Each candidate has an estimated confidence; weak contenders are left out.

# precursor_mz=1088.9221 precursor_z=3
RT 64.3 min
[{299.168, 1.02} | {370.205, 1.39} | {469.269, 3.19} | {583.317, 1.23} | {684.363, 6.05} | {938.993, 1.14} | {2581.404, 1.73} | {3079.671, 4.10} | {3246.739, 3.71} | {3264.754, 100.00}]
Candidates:
#1 GQLAVNTPVEIVGIRPTQQTTVTSIETFHK (0.60)
#2 something unlisted (0.40)
Measured neutral mass: 3263.744 Da
Peak assignments:
2581.404,y23
3079.671,y28
299.168,b3
370.205,b4
469.269,b5
583.317,b6
684.363,b7
3264.754,precursor

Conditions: Protease used: trypsin.